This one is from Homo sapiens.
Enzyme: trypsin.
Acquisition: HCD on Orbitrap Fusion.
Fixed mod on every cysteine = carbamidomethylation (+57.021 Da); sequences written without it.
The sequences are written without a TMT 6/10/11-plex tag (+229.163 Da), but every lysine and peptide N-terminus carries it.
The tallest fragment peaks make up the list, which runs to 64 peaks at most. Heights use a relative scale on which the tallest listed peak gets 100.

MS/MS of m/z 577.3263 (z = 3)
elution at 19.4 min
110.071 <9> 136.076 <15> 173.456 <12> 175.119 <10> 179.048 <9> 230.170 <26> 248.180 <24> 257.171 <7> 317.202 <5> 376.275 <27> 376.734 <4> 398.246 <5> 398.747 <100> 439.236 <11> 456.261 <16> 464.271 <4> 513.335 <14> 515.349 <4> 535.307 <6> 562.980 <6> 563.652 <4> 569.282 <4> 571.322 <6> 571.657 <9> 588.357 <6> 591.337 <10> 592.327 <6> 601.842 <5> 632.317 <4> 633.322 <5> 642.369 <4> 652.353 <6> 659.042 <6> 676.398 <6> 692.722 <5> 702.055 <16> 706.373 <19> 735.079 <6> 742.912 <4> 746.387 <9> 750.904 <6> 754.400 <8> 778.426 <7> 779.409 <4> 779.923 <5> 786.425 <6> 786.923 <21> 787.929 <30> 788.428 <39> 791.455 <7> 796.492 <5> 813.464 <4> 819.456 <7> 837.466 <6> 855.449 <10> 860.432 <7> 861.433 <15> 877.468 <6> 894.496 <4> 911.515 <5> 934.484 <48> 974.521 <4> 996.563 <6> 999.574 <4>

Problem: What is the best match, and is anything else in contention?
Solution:
1) SFAGNLN(deam)TYKR [99%]

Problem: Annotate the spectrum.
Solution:
136.076,Imm-Y
175.119,y1
230.170,intact tag
317.202,b1
398.747,y4++
456.261,y5++
464.271,b2
515.349,y2-NH3
535.307,b3
571.322,parent-H2O+++
571.657,parent-H2O+++ iso1
592.327,b4
706.373,b5
778.426,b10++
796.492,y4
819.456,b6
894.496,y5-NH3
911.515,y5
934.484,b7

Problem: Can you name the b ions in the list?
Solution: b1, b2, b3, b4, b5, b6, b7 and b10.

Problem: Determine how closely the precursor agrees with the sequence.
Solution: theoretical_mz=577.3261; error=+0.3 ppm.